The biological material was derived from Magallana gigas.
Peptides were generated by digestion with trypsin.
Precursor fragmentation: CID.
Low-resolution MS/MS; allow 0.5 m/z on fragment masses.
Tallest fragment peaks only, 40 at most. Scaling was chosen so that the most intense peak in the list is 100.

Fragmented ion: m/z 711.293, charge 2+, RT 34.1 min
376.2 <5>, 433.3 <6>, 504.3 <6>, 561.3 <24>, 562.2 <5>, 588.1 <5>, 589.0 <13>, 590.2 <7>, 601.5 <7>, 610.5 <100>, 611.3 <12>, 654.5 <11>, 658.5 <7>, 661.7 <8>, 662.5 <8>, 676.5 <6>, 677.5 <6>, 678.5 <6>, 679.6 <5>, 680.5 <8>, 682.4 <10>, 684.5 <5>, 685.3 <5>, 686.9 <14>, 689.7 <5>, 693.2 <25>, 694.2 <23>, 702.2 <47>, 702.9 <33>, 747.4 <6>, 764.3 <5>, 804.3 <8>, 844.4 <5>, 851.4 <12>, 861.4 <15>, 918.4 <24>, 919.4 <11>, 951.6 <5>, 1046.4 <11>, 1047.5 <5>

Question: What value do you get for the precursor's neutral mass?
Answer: Mass (neutral) 1420.571 Da, computed as (m/z − 1.00728) × 2.

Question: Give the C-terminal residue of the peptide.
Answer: Arginine (R)

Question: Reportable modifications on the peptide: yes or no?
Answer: Yes, it has propionamide on C3.

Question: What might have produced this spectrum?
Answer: NSC[Propionamide]QGGGWGAEER [fairly confident]

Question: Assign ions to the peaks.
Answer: 610.5 y(11)++, 702.2 precursor-H2O++, 561.3 b(5) or y(5), 918.4 y(9) or b(9), 861.4 y(8), 1046.4 y(10), 654.5 y(12)++, 804.3 y(7), 747.4 y(6), 433.3 y(3), 376.2 b(3), 1047.5 y(10) isotope

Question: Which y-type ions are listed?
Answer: y3, y6, y7, y8, y10, y11 and y12.